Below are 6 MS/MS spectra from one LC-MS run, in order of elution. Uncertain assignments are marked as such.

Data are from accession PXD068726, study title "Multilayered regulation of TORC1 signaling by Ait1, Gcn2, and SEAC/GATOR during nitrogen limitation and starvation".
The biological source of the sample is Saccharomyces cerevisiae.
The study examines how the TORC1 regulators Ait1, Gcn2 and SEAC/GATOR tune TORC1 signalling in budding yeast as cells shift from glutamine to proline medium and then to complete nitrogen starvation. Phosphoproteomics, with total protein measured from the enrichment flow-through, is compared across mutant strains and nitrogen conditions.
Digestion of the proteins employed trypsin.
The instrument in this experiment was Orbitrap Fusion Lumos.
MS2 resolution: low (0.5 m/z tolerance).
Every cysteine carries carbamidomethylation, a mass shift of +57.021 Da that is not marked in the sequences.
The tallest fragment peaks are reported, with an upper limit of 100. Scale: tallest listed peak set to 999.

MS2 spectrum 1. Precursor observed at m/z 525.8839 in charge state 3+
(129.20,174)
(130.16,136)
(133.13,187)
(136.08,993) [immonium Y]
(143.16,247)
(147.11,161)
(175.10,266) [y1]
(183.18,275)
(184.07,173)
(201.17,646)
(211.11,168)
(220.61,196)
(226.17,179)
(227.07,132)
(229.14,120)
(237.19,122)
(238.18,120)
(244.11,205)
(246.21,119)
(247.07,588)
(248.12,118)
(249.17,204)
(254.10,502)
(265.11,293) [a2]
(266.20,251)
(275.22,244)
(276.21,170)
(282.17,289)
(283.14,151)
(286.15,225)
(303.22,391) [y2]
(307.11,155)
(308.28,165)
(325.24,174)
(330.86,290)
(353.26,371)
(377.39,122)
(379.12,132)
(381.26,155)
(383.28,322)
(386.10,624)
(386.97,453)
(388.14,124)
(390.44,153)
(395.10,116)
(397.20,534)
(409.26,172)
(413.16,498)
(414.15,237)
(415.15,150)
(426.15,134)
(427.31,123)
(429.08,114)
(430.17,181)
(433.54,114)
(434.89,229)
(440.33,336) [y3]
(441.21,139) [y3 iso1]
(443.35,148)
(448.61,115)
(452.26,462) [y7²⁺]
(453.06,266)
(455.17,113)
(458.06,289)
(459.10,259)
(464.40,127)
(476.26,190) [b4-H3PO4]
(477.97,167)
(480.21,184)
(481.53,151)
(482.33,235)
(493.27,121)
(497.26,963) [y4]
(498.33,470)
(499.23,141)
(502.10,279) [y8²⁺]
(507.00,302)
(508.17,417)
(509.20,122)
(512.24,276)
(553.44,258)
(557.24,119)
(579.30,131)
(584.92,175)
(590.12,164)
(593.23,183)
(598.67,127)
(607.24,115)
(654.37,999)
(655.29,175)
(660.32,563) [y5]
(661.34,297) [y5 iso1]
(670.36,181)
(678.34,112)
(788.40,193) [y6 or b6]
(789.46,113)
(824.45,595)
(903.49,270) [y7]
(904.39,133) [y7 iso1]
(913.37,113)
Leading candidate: EYS(+79.97)NVDQYGHQR
Chance of being right: 0.98
Also possible: none
Theoretical neutral mass: 1574.6151 Da; Matched intensity: 23%

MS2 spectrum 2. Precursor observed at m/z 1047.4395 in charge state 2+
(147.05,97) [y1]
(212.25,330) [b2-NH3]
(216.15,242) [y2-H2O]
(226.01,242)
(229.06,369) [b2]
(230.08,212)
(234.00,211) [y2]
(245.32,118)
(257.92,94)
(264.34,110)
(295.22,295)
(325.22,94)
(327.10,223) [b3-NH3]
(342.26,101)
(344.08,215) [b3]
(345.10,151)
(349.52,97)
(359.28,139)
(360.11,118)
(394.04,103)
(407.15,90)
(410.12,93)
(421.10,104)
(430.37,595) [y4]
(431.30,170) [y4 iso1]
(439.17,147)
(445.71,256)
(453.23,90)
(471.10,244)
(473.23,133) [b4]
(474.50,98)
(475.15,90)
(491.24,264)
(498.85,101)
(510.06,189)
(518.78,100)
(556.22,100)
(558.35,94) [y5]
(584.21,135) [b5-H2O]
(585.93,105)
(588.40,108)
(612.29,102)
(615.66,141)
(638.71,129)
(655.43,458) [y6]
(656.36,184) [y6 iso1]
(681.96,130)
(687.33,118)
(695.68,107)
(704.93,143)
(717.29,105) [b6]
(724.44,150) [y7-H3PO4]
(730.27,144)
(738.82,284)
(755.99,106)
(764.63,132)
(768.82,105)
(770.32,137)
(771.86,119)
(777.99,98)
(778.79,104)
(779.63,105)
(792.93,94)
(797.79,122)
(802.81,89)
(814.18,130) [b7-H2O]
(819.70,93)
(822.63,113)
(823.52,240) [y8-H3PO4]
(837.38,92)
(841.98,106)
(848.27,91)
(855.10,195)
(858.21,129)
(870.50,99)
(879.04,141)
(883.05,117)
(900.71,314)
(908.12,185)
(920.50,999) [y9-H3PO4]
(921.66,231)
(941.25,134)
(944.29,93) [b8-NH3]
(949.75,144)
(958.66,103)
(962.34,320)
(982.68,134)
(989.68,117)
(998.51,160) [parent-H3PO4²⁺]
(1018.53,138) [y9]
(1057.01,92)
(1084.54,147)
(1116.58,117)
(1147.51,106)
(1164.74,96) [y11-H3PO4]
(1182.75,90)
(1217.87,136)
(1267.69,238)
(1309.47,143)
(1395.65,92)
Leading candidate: NNDEEDDEDPVS(+79.97)PKPVSK
Chance of being right: 0.99
Also possible: none
Theoretical neutral mass: 2092.8474 Da; Matched intensity: 34%

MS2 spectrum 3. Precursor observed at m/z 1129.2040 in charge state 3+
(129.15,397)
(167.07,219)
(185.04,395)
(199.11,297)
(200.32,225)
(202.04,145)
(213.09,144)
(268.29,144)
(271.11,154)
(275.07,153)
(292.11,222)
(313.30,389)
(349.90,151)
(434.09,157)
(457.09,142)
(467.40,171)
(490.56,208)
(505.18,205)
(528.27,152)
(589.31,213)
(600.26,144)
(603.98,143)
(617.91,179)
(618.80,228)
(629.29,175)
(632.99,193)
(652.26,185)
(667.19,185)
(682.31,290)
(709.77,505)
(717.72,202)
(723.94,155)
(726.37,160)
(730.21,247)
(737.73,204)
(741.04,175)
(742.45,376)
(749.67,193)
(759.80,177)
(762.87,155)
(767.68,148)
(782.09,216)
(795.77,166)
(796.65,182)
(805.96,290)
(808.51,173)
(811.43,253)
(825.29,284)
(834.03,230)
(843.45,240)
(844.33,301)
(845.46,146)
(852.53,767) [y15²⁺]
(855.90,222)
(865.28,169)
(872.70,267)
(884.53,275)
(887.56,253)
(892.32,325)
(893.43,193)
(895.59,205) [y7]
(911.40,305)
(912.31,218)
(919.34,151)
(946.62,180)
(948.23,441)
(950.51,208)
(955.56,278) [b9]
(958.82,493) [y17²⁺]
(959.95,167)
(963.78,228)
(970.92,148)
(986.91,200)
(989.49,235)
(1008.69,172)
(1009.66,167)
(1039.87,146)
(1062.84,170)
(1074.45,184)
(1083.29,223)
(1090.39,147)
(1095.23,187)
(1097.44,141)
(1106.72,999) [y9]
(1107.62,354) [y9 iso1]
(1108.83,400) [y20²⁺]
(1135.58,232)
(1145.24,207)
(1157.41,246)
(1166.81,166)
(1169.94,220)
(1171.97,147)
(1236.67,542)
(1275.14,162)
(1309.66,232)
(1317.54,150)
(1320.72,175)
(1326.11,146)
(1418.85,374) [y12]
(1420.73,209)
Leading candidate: S(+79.97)LPSSSTTNTNSNVPDPSTPSKPNLEVNHQR
Chance of being right: 0.35
Also possible: SLPS(+79.97)SSTTNTNSNVPDPSTPSKPNLEVNHQR (0.15); SLPSS(+79.97)STTNTNSNVPDPSTPSKPNLEVNHQR (0.10); SLPSSS(+79.97)TTNTNSNVPDPSTPSKPNLEVNHQR (0.10)
The doubt is over which residue is modified.

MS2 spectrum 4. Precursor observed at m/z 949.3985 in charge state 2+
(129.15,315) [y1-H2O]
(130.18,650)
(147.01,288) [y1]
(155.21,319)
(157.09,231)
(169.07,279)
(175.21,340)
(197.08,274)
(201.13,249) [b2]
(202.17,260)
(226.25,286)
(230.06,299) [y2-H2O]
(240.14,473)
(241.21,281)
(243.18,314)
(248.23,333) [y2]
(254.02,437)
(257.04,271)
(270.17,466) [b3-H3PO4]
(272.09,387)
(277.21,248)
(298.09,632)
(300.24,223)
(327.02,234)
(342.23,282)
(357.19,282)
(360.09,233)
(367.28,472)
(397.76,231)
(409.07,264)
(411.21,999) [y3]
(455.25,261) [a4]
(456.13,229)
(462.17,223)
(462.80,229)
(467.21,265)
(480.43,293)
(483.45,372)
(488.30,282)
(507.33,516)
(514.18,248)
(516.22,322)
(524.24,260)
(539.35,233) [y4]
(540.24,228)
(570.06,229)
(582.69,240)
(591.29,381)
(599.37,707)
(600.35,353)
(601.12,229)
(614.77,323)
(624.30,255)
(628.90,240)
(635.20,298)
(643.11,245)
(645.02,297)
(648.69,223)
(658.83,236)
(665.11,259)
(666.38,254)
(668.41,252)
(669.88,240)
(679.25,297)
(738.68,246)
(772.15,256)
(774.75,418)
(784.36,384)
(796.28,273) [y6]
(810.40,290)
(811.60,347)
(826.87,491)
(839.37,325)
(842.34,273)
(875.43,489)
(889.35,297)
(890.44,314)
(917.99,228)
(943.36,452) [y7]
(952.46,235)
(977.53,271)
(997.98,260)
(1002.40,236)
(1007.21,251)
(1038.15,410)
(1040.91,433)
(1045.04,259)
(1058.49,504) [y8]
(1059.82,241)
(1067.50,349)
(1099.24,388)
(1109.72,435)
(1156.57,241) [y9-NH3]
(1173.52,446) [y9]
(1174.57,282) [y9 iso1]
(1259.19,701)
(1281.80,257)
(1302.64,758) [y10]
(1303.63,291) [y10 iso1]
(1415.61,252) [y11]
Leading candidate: ISS(+79.97)DIEDDFEQQYTK
Chance of being right: 0.80
Also possible: IS(+79.97)SDIEDDFEQQYTK (0.15)
The doubt is over which residue is modified.

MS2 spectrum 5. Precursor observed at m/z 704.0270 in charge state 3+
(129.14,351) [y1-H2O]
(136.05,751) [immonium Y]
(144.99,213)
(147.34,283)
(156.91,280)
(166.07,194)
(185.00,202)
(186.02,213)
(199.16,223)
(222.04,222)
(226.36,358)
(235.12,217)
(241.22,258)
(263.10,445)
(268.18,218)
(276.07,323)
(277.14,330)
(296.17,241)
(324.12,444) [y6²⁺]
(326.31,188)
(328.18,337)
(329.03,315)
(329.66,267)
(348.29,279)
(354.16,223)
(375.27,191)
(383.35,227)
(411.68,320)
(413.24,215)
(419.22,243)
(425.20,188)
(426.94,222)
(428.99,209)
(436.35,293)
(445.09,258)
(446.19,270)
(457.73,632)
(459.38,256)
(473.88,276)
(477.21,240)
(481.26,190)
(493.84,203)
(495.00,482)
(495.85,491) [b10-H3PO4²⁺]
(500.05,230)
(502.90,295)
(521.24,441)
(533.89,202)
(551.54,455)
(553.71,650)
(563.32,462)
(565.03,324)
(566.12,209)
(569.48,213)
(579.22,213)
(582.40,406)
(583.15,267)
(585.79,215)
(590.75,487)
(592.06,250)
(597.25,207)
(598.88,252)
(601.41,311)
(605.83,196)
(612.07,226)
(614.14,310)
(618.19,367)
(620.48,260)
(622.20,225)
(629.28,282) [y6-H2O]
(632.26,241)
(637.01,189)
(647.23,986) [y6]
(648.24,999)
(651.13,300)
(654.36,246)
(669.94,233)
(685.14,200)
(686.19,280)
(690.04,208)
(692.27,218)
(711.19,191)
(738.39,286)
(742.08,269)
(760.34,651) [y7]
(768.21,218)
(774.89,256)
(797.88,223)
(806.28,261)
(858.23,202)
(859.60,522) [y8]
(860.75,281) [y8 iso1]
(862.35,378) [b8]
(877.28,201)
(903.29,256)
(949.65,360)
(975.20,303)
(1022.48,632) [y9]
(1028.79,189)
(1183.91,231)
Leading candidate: VQES(+79.97)PSGPLIYVLPQSSTK
Chance of being right: 0.70
Also possible: VQESPS(+79.97)GPLIYVLPQSSTK (0.25)
The doubt is over which residue is modified.

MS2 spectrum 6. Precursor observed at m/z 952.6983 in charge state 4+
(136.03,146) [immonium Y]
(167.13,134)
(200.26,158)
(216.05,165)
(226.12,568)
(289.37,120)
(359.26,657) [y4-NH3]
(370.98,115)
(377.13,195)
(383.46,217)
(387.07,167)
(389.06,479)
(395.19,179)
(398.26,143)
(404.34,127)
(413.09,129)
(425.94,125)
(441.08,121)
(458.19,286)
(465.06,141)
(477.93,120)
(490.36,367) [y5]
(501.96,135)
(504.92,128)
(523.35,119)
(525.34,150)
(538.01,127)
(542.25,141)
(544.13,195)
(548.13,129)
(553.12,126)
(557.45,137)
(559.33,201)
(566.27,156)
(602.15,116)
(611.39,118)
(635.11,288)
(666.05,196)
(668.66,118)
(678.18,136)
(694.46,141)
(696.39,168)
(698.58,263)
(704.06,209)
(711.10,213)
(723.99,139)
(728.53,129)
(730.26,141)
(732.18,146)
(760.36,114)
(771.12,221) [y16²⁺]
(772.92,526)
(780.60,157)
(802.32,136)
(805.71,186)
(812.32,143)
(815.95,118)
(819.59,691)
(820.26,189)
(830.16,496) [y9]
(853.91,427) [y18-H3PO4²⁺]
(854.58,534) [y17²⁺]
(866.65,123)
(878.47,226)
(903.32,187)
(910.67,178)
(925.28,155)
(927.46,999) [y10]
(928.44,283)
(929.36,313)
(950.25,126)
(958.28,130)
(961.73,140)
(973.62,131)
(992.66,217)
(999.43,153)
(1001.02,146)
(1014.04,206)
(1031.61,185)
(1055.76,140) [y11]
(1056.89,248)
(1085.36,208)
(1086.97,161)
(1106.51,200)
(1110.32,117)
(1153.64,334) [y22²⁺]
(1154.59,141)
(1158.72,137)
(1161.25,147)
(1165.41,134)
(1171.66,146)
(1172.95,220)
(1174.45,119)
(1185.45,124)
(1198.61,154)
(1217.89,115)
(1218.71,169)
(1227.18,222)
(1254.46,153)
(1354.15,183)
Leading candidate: DSTNEFVGS(+79.97)PSLTSPQYIPS(+79.97)PLSSTKPPGSVNSAAK
Chance of being right: 0.60
Also possible: DSTNEFVGSPSLTS(+79.97)PQYIPS(+79.97)PLSSTKPPGSVNSAAK (0.10); DSTNEFVGSPS(+79.97)LTSPQYIPS(+79.97)PLSSTKPPGSVNSAAK (0.05)
The doubt is over which residue is modified.